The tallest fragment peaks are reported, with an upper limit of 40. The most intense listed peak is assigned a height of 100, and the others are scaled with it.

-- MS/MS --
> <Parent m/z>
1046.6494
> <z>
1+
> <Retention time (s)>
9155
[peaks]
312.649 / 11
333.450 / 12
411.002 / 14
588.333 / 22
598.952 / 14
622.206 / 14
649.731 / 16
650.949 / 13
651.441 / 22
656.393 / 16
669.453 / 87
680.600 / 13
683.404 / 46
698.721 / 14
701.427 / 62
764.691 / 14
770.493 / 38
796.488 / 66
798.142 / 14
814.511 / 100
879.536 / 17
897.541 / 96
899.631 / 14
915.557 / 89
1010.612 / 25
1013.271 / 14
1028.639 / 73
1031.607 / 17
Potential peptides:
- YLTPLILTL - 99%
Modifications: none
Molecular formula: C52H87N9O13
Calculated mass: 1045.6423 Da
Bond coverage: 6 of 8
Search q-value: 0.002
Species: Homo sapiens
Neutral mass: 1045.642 Da
Stretches of unproven order: Y1-L2, P4-L5
Marked peaks: 588.333 (b5) | 651.441 (y6-H2O) | 669.453 (y6) | 683.404 (b6-H2O) | 701.427 (b6) | 770.493 (y7) | 796.488 (b7-H2O) | 814.511 (b7) | 897.541 (b8-H2O) | 915.557 (b8) | 1028.639 (p-H2O)

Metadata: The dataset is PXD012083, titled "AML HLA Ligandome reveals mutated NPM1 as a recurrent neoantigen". Sample origin: Homo sapiens. Sample details: material: peripheral blood mononuclear cells; clinical group: acute myeloid leukemia; extract: HLA-bound peptides (immunoprecipitation). There was no protease digestion in this experiment. Fragmented by CID.